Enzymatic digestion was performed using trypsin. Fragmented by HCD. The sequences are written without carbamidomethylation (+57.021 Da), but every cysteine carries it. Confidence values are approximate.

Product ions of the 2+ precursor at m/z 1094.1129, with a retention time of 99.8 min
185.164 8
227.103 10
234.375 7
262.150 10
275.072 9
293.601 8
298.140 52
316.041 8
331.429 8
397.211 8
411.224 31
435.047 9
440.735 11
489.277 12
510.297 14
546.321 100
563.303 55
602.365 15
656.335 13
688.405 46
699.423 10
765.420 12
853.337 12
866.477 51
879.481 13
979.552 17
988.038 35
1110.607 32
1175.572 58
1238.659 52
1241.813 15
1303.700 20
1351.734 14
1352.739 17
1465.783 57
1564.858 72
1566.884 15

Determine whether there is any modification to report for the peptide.
None.

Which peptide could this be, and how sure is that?
  VIPEAIVNLQMLTYLNLSR | confident, 99%

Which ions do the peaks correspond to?
y2 262.150
y4 489.277
y5 602.365
y6 765.420
y7 866.477
y8 979.552
y9 1110.607
y10 1238.659
y11 1351.734
y12 1465.783
y13 1564.858
y17(2+) 988.038
b5 510.297
a2 185.164
int. PE 227.103
int. PEA 298.140
int. IPEA 411.224
y11 M+1 1352.739

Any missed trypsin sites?
Zero missed sites.